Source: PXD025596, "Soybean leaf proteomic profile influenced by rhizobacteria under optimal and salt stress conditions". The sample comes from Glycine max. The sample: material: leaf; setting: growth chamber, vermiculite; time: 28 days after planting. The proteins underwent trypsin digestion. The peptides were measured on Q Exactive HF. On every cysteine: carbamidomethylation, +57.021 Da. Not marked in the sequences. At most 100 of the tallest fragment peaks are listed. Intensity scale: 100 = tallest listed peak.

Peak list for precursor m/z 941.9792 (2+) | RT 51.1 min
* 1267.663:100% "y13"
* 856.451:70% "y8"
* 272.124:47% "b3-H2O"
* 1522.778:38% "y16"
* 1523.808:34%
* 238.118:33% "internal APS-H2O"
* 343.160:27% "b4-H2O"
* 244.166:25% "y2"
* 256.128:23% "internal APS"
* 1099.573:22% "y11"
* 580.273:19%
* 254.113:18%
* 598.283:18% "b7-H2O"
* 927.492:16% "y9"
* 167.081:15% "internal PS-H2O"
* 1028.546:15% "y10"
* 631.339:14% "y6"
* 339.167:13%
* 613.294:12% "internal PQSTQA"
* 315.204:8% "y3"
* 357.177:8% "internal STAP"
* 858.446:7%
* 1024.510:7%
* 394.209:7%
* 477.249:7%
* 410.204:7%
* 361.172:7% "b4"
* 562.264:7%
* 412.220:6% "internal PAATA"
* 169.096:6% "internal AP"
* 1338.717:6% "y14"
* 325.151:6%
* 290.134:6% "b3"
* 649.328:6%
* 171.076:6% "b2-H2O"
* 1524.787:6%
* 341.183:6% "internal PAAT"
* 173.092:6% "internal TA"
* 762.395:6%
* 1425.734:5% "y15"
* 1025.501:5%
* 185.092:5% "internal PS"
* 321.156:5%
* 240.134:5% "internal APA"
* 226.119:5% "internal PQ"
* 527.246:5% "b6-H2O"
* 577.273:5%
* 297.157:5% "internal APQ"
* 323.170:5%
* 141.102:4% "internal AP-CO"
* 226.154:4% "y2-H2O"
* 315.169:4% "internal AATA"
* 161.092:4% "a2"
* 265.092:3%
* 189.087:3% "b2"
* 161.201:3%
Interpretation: TSTAPSAPAATAPQSTQAPK
Estimated probability: 99%
Close rivals: none in contention
PTMs: none | Calculated mass: 1881.9432 Da | Precursor mass error: +0.3 ppm | Backbone bonds with an ion: 13 of 19 | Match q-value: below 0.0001 | Observed mass: 1881.944 Da